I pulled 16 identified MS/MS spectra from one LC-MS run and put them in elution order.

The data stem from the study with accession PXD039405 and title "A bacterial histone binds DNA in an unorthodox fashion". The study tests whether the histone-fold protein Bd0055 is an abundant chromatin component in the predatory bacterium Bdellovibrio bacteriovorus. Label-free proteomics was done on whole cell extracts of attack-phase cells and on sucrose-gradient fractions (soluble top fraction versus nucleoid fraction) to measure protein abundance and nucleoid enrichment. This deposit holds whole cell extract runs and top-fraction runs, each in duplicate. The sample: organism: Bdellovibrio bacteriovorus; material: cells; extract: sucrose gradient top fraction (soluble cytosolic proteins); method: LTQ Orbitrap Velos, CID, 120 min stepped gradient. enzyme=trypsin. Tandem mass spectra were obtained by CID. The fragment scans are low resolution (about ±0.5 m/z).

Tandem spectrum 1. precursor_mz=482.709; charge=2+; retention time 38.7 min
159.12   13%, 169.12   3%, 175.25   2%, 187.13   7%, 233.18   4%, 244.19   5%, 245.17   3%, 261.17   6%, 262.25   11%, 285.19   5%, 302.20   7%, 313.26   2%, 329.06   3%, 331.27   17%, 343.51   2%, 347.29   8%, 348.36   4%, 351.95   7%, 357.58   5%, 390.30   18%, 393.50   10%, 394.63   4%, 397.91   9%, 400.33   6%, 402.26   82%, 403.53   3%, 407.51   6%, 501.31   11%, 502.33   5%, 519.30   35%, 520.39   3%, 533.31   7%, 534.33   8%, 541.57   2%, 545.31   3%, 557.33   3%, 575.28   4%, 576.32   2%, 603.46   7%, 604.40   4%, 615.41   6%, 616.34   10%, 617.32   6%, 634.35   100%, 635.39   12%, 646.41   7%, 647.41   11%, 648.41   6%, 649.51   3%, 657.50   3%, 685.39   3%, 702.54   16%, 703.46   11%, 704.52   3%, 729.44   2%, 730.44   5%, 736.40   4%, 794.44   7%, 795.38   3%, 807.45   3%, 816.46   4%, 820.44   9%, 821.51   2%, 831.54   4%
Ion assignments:
mz,ion
175.25,y1
262.25,y2
390.30,y3
519.30,y4
634.35,y5
820.44,y6
331.27,b3
575.28,b5
244.19,y2-H2O
501.31,y4-H2O
616.34,y5-H2O
313.26,b3-H2O
557.33,b5-H2O
685.39,b6-H2O
159.12,imm. W
520.39,y4 13C
635.39,y5 13C
821.51,y6 13C
Top hit: SGWDEQSR
How sure: firm
Competing matches: none
PTMs: none
Molecular formula: C39H57N13O16

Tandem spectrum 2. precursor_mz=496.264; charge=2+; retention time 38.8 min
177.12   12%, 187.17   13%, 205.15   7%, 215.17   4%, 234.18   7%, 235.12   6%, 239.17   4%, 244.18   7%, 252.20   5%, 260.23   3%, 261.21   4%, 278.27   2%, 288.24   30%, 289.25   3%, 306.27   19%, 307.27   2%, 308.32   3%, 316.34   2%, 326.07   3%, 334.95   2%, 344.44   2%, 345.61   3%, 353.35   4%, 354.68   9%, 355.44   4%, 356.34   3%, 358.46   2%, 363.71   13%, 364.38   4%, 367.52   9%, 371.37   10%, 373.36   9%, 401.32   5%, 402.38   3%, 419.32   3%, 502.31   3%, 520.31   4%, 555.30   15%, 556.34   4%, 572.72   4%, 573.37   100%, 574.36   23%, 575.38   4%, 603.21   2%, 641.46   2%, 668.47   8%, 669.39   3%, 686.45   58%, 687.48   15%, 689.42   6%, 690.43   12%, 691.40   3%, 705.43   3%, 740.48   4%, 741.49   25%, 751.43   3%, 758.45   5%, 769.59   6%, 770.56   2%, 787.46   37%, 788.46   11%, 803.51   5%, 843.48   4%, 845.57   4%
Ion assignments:
mz,ion
234.18,y2
371.37,y3
573.37,y5
686.45,y6
787.46,y7
205.15,b2
306.27,b3
419.32,b4
520.31,b5
758.45,b7
845.57,b8
555.30,y5-H2O
668.47,y6-H2O
187.17,b2-H2O
288.24,b3-H2O
401.32,b4-H2O
502.31,b5-H2O
740.48,b7-H2O
177.12,a2
574.36,y5 13C
687.48,y6 13C
788.46,y7 13C
Top hit: GFTITTHSK
How sure: firm
Competing matches: none
PTMs: none
Molecular formula: C44H70N12O14

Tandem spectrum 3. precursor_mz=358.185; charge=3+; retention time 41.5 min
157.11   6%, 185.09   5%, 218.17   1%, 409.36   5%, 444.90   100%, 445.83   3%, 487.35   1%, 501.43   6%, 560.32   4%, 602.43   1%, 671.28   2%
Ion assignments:
mz,ion
218.17,y2
409.36,y7++
444.90,y8++
501.43,y9++
185.09,b2
157.11,a2
Top hit: ALAFAHDEAK
How sure: good
Competing matches: none
PTMs: none
Molecular formula: C48H73N13O15

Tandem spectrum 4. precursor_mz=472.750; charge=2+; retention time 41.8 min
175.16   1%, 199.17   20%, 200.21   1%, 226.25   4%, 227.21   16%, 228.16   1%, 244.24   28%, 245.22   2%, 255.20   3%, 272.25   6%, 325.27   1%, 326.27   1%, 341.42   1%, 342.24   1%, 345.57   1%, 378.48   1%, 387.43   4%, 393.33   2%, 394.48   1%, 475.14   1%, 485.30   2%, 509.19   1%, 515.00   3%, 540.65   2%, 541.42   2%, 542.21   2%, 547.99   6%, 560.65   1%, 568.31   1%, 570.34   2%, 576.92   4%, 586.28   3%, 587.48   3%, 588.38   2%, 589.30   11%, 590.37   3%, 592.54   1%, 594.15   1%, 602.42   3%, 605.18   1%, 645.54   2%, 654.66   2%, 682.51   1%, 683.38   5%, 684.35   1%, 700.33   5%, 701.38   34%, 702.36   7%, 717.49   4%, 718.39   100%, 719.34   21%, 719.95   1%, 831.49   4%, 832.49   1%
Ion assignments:
mz,ion
244.24,y2
589.30,y5
718.39,y6
831.49,y7
227.21,b2
586.28,b5
701.38,b6
226.25,y2-H2O
700.33,y6-H2O
683.38,b6-H2O
199.17,a2
590.37,y5 13C
684.35,b6-H2O 13C
702.36,b6 13C
719.34,y6 13C
832.49,y7 13C
Top hit: LIEETDPK
How sure: firm
Competing matches: none
PTMs: none
Molecular formula: C41H69N9O16

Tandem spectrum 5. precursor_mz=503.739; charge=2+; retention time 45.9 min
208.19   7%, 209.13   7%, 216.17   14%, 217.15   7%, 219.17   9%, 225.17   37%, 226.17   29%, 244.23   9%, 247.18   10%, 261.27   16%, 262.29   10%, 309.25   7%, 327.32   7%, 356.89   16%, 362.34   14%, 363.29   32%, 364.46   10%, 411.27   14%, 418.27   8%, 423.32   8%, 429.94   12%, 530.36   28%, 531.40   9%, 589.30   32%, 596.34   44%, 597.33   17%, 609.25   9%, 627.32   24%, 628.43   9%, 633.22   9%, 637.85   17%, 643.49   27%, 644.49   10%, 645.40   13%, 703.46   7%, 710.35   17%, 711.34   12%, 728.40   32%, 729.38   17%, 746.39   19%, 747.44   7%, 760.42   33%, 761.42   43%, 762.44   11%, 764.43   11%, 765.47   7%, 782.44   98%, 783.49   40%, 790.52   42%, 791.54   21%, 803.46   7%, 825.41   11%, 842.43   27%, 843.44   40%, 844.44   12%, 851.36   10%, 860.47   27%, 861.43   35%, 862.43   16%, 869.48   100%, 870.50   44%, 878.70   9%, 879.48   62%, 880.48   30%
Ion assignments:
mz,ion
261.27,y2
362.34,y3
596.34,y5
782.44,y6
869.48,y7
225.17,b2
411.27,b3
645.40,b5
746.39,b6
860.47,b7
244.23,y2-NH3
764.43,y6-H2O
208.19,b2-NH3
627.32,b5-H2O
728.40,b6-H2O
842.43,b7-H2O
843.44,b7-NH3
597.33,y5 13C
628.43,b5-H2O 13C
729.38,b6-H2O 13C
747.44,b6 13C
783.49,y6 13C
844.44,b7-NH3 13C
870.50,y7 13C
Top hit: HSWSFTNK
How sure: firm
Competing matches: none
PTMs: none
Molecular formula: C46H63N13O13

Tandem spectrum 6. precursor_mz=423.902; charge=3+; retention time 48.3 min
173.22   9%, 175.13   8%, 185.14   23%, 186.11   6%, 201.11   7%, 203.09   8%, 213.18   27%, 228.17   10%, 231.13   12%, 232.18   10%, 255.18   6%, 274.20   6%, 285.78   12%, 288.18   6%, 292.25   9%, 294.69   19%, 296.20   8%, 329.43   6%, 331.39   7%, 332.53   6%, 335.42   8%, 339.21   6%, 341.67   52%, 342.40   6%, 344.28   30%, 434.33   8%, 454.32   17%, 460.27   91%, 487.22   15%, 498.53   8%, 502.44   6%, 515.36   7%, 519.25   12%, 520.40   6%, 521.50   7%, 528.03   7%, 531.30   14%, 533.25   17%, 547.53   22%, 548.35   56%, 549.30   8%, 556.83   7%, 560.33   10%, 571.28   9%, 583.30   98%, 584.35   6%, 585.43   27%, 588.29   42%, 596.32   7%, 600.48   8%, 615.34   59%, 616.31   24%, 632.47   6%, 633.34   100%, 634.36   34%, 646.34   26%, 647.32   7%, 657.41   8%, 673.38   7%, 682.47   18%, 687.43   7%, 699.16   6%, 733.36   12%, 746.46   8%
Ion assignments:
mz,ion
175.13,y1
274.20,y2
460.27,y4
588.29,y5
294.69,y5++
687.43,y6
344.28,y6++
454.32,b4
583.30,b5
292.25,b5++
682.47,b6
341.67,b6++
434.33,b8++
548.35,b10++
571.28,y5-NH3
584.35,b5 13C
Top hit: RSPIEVQGEVR
How sure: firm
Competing matches: none
PTMs: none
Molecular formula: C53H92N18O18

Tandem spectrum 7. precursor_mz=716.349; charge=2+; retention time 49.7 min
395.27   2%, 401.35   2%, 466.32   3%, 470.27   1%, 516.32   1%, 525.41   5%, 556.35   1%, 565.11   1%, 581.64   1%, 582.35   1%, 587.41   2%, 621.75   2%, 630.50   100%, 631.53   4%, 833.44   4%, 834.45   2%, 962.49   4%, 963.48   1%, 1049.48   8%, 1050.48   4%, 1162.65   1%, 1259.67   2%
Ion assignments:
mz,ion
395.27,y3
466.32,y4
833.44,y7
962.49,y8
1049.48,y9
525.41,y9++
630.50,y11++
470.27,b5
834.45,y7 13C
963.48,y8 13C
1050.48,y9 13C
Top hit: TAPLSEETHAYGR
How sure: firm
Competing matches: none
PTMs: none
Molecular formula: C61H94N18O22

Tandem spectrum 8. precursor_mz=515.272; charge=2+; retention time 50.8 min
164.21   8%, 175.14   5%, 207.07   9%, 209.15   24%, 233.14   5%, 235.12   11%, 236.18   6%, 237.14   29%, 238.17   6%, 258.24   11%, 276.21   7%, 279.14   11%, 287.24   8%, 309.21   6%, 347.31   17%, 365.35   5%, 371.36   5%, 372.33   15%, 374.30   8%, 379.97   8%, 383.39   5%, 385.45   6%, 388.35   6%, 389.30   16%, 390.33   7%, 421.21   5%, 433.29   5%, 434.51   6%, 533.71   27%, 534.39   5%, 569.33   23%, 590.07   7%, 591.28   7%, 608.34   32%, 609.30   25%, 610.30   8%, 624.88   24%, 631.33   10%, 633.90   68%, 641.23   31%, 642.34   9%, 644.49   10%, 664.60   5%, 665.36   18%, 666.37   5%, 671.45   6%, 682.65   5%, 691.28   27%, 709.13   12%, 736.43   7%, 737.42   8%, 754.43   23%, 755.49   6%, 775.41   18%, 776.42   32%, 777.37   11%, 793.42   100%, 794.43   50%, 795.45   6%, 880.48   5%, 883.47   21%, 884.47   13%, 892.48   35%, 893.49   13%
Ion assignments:
mz,ion
276.21,y2
389.30,y3
665.36,y5
793.42,y6
892.48,y7
237.14,b2
365.35,b3
641.23,b5
754.43,b6
883.47,b7
258.24,y2-H2O
775.41,y6-H2O
776.42,y6-NH3
347.31,b3-H2O
736.43,b6-H2O
737.42,b6-NH3
209.15,a2
642.34,b5 13C
666.37,y5 13C
755.49,b6 13C
777.37,y6-NH3 13C
794.43,y6 13C
884.47,b7 13C
893.49,y7 13C
Top hit: HVQFEIEK
How sure: firm
Competing matches: none
PTMs: none
Molecular formula: C47H72N12O14

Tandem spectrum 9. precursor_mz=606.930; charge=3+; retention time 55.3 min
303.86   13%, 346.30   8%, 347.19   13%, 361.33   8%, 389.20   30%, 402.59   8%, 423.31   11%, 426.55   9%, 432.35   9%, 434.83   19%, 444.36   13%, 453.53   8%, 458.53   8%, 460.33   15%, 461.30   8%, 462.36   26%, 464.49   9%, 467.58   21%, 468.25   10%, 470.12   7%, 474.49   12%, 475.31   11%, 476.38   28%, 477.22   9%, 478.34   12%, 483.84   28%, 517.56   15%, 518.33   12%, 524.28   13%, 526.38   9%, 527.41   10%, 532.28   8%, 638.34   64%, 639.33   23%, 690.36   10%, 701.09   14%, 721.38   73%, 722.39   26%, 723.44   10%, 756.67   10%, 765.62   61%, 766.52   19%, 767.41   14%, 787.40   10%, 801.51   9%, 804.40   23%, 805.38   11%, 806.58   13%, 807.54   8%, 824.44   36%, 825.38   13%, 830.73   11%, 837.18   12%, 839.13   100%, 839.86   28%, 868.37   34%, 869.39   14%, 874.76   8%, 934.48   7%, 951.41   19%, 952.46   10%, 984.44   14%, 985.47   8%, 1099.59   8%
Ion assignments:
mz,ion
346.30,y3
303.86,y5++
721.38,y6
361.33,y6++
868.37,y7
434.83,y7++
701.09,y11++
765.62,y12++
839.13,y13++
874.76,y14++
690.36,b6
804.40,b7
402.59,b7++
951.41,b8
476.38,b8++
801.51,b13++
837.18,b14++
934.48,b8-NH3
722.39,y6 13C
805.38,b7 13C
869.39,y7 13C
952.46,b8 13C
Top hit: AAM[+15.9949]ERDNFM[+15.9949]DPYQAK
How sure: firm
Competing matches: none
PTMs: oxidation on M3 and oxidation on M9
Molecular formula: C76H115N21O27S2

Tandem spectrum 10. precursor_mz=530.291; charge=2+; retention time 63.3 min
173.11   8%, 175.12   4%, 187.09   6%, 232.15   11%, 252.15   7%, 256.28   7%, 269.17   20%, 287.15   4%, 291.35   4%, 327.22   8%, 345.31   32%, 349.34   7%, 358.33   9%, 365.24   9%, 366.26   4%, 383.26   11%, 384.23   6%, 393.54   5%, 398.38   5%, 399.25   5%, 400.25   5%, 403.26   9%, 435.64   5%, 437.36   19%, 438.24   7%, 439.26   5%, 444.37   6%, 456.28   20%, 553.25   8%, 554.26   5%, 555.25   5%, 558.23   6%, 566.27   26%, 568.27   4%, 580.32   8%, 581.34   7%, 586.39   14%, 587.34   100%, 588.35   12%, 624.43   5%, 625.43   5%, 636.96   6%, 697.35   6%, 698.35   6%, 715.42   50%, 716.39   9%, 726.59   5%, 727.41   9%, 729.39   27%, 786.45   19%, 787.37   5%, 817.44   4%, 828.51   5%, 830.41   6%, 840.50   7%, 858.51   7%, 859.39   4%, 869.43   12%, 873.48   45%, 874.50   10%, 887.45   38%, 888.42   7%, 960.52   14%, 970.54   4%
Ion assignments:
mz,ion
175.12,y1
232.15,y2
345.31,y3
587.34,y5
715.42,y6
358.33,y6++
786.45,y7
873.48,y8
437.36,y8++
960.52,y9
187.09,b2
586.39,b6
828.51,b8
256.28,b3-H2O
568.27,b6-H2O
456.28,y4-H2O or b5-NH3
588.35,y5 13C
716.39,y6 13C
787.37,y7 13C
874.50,y8 13C
Top hit: VSSAQIELGR
How sure: firm
Competing matches: none
PTMs: none
Molecular formula: C44H78N14O16

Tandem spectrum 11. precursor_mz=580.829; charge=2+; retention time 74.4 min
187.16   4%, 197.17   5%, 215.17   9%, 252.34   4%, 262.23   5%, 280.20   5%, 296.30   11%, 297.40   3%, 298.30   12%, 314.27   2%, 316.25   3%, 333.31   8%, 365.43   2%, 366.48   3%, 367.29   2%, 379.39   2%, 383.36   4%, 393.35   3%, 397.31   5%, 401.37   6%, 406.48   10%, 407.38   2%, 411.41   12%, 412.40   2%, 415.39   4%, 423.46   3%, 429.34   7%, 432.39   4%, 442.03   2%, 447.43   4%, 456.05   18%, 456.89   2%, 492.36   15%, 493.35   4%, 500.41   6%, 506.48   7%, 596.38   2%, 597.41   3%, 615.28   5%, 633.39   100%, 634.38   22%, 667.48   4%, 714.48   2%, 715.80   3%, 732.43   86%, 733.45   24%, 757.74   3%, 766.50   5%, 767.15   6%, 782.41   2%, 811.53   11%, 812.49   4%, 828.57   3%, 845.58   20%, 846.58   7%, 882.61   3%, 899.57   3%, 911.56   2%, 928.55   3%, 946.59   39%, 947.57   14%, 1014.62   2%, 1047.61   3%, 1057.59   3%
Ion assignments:
mz,ion
262.23,y2
333.31,y3
432.39,y4
633.39,y6
732.43,y7
845.58,y8
946.59,y9
1047.61,y10
215.17,b2
429.34,b4
828.57,b8
899.57,b9
1014.62,b10
714.48,y7-H2O
928.55,y9-H2O
197.17,b2-H2O
298.30,b3-H2O
411.41,b4-H2O
597.41,b6-H2O
811.53,b8-NH3
882.61,b9-NH3
187.16,a2
401.37,a4
500.41,a5
412.40,b4-H2O 13C
634.38,y6 13C
733.45,y7 13C
812.49,b8-NH3 13C
846.58,y8 13C
947.57,y9 13C
Top hit: LTTLVSNVADK
How sure: firm
Competing matches: none
PTMs: none
Molecular formula: C50H89N13O18

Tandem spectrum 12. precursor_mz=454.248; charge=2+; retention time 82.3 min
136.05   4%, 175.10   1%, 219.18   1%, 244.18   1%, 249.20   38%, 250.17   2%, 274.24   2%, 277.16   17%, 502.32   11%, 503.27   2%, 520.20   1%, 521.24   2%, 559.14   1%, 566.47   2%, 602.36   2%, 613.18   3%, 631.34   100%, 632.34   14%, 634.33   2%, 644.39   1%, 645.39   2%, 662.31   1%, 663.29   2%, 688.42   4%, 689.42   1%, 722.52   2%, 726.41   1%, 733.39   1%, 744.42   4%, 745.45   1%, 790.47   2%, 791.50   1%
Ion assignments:
mz,ion
274.24,y2
502.32,y4
631.34,y5
744.42,y6
277.16,b2
521.24,b4
634.33,b5
733.39,b6
249.20,a2
632.34,y5 13C
745.45,y6 13C
Top hit: YIEDLVR
How sure: firm
Competing matches: none
PTMs: none
Molecular formula: C41H66N10O13

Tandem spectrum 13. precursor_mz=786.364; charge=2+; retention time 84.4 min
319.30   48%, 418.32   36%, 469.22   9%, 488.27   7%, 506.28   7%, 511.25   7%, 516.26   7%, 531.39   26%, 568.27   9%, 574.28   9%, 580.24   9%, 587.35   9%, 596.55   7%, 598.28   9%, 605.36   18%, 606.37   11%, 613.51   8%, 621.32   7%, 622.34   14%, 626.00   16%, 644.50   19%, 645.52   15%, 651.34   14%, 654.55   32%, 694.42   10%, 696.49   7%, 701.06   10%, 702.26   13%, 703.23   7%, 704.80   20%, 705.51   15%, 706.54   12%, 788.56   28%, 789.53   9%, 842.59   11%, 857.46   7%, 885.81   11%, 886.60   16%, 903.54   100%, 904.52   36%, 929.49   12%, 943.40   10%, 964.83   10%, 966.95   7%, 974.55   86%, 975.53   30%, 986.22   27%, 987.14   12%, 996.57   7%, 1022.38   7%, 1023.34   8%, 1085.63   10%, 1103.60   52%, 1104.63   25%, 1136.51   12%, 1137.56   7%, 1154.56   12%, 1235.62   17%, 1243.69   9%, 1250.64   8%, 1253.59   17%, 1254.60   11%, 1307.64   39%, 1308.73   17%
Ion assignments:
mz,ion
319.30,y3
418.32,y4
531.39,y5
644.50,y6
788.56,y8
903.54,y9
974.55,y10
1103.60,y11
1250.64,y12
626.00,y12++
1307.64,y13
654.55,y13++
704.80,y14++
469.22,b4
598.28,b5
1154.56,b11
1253.59,b12
1085.63,y11-H2O
580.24,b5-H2O
651.34,b6-H2O
1023.34,b10-H2O
1136.51,b11-H2O
1235.62,b12-H2O
789.53,y8 13C
904.52,y9 13C
975.53,y10 13C
1104.63,y11 13C
1254.60,b12 13C
1308.73,y13 13C
Top hit: YTGM[+15.9949]EADGSLLVGDK
How sure: firm
Competing matches: none
PTMs: oxidation on M4
Molecular formula: C66H106N16O26S

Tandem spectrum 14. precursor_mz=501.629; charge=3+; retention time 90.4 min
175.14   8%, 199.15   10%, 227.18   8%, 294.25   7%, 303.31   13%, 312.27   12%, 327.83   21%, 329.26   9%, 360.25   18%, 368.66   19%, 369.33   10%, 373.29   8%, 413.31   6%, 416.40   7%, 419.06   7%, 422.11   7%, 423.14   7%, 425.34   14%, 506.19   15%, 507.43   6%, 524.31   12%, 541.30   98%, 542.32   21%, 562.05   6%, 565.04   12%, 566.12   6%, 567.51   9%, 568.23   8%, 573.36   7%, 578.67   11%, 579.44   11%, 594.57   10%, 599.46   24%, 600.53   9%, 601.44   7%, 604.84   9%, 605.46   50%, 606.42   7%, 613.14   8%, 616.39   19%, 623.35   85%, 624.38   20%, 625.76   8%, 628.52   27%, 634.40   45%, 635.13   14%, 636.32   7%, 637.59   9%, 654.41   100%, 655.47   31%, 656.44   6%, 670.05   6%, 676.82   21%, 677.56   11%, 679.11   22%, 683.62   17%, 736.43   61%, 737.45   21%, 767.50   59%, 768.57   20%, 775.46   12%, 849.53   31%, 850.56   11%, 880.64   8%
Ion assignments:
mz,ion
541.30,y5
654.41,y6
327.83,y6++
767.50,y7
880.64,y8
294.25,y8+++
683.62,y13++
524.31,b5
623.35,b6
312.27,b6++
736.43,b7
368.66,b7++
849.53,b8
425.34,b8++
628.52,b12++
679.11,b13++
329.26,y3-H2O
416.40,b8-H2O++
670.05,b13-H2O++
542.32,y5 13C
624.38,b6 13C
655.47,y6 13C
737.45,b7 13C
768.57,y7 13C
850.56,b8 13C
Top hit: HDGITVILIGHVTK
How sure: firm
Competing matches: none
PTMs: none
Molecular formula: C68H115N19O19

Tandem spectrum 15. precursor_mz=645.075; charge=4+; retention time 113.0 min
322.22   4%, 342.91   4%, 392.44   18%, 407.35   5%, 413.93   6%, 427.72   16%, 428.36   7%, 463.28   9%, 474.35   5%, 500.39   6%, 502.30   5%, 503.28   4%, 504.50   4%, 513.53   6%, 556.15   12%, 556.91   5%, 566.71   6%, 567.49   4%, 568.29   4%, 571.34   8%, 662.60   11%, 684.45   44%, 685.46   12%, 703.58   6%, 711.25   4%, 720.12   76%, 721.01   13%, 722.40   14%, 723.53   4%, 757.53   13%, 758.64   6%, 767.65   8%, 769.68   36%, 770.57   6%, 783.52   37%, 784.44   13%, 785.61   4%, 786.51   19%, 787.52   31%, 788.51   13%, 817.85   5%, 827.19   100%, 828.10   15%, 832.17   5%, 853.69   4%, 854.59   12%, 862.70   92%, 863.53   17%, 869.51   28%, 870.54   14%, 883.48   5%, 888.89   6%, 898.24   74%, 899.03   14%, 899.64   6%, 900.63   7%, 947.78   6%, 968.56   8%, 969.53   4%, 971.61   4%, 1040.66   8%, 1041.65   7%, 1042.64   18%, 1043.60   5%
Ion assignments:
mz,ion
428.36,y4
662.60,y12++
720.12,y13++
827.19,y15++
862.70,y16++
898.24,y17++
947.78,y18++
500.39,b4
571.34,b5
684.45,b6
783.52,b7
392.44,b7++
854.59,b8
427.72,b8++
463.28,b9++
1040.66,b10
971.61,b18++
769.68,y14++ or y22+++
685.46,b6 13C
784.44,b7 13C
Top hit: DRVEALVAADVDVLC[+57.0215]VDTAHGHSK
How sure: firm
Competing matches: none
PTMs: carbamidomethylation on C15
Molecular formula: C108H177N33O38S

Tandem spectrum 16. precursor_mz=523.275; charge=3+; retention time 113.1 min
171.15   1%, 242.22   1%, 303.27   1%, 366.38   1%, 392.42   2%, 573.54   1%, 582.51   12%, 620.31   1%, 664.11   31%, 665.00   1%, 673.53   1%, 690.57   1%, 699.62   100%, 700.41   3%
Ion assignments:
mz,ion
582.51,y9++
664.11,y10++
699.62,y11++
Top hit: GLAYEFIEQVDKR
How sure: good
Competing matches: none
PTMs: none
Molecular formula: C71H110N18O22